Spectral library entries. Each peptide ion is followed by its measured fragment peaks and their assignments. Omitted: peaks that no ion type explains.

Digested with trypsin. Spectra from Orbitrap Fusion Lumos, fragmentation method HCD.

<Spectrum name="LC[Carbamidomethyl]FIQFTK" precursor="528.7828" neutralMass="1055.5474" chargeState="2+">
<data>
  <p mz="120.0813" intensity="1000" label="immonium F"/>
  <p mz="129.1026" intensity="404" label="y1-H2O"/>
  <p mz="130.0863" intensity="132" label="y1-NH3"/>
  <p mz="133.0435" intensity="198" label="immonium C(cam)"/>
  <p mz="147.1134" intensity="231" label="y1"/>
  <p mz="230.1505" intensity="101" label="y2-H2O"/>
  <p mz="246.1284" intensity="282" label="a2"/>
  <p mz="248.1615" intensity="247" label="y2"/>
  <p mz="274.1224" intensity="267" label="b2"/>
  <p mz="395.2308" intensity="332" label="y3"/>
  <p mz="421.1920" intensity="203" label="b3"/>
  <p mz="523.2914" intensity="193" label="y4"/>
  <p mz="636.3725" intensity="118" label="y5"/>
  <p mz="943.4765" intensity="136" label="y7"/>
</data>
</Spectrum>
Reliability: high, 99%